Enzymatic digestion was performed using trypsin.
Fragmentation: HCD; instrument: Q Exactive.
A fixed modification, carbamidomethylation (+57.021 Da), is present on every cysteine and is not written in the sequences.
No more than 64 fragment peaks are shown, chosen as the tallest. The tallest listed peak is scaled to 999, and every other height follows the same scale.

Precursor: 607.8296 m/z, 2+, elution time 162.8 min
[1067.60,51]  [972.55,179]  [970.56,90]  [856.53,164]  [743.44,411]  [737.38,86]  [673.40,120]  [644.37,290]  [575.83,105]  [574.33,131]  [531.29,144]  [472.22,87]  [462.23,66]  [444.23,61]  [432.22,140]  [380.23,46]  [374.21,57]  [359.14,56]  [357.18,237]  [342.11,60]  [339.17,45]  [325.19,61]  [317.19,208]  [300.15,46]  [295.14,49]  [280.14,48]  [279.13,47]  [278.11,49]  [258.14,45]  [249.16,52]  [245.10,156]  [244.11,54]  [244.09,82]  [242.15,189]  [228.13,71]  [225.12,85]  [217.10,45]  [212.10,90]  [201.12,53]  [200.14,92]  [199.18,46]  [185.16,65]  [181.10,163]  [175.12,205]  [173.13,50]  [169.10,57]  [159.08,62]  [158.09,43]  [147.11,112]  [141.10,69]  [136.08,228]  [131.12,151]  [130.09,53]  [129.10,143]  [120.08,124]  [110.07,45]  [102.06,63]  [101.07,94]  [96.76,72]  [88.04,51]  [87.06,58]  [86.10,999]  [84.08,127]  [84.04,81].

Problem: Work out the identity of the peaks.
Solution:
mz,ion
86.10,imm L/I
87.06,imm N
88.04,imm D
158.09,y1-NH3
175.12,y1
181.10,b2-CH4SO
200.14,NI-CO internal
212.10,PN internal
217.10,a2
228.13,NI internal
245.10,b2
295.14,b3-CH4SO
317.19,y3
325.19,PNI internal
342.11,b3-NH3
359.14,b3
432.22,y4
444.23,a4
472.22,b4
531.29,y5
575.83,precursor-CH4SO 2+
644.37,y6
743.44,y7
856.53,y8
970.56,y9

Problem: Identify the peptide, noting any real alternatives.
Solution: M(+15.99)PNIVLVDAAR [high, 99%]
Another precursor seems to contribute: LQDLAVSIAQR (2+, m/z 607.35): b2 242.15, b3 357.18, y3 374.21, y5 574.33, y6 673.40, y9 972.55